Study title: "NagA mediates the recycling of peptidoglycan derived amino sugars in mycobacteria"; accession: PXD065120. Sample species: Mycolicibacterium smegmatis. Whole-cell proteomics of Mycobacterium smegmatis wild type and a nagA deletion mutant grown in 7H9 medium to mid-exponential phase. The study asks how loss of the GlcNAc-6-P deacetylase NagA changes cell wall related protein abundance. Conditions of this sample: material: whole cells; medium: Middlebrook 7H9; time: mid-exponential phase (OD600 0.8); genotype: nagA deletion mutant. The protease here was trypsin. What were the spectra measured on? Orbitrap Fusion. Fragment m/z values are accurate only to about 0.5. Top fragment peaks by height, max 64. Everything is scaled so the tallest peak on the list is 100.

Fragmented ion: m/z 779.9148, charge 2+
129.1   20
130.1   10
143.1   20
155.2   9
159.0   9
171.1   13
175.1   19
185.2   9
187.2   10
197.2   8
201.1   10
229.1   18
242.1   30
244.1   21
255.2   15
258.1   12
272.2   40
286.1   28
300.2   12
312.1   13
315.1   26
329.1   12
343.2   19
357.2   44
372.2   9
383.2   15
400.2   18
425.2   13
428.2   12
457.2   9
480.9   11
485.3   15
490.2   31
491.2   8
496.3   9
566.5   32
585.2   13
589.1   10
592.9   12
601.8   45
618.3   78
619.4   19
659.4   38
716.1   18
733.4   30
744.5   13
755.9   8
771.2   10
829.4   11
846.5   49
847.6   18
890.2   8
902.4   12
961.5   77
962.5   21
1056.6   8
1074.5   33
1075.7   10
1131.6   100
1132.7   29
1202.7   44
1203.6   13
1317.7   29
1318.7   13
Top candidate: AGLDAGLDIDKFAPR [99%]
Modified residues: none | Chemical formula: C69H111N19O22 | Mass error: -0.0 ppm | Bond coverage: 14 of 14 | From protein: Probable methylmalonyl-CoA mutase large subunit (MSMEG_3159, A0QX36) | Protein's organism: Mycolicibacterium smegmatis | Precursor neutral mass: 1557.815 Da
Fragment assignments: 129.1 = b2; 175.1 = y1; 242.1 = b3; 255.2 = y2-NH3; 272.2 = y2; 343.2 = y3; 357.2 = b4; 400.2 = a5; 428.2 = b5; 457.2 = a6; 485.3 = b6; 490.2 = y4; 491.2 = y4 isotope; 566.5 = y10++; 601.8 = y11++; 618.3 = y5; 619.4 = y5 isotope; 659.4 = y12++; 716.1 = y13++; 733.4 = y6; 744.5 = y14++; 771.2 = prec-H2O++; 846.5 = y7; 847.6 = y7 isotope; 961.5 = y8; 962.5 = y8 isotope; 1056.6 = y9-H2O; 1074.5 = y9; 1075.7 = y9 isotope; 1131.6 = y10; 1132.7 = y10 isotope; 1202.7 = y11; 1203.6 = y11 isotope; 1317.7 = y12; 1318.7 = y12 isotope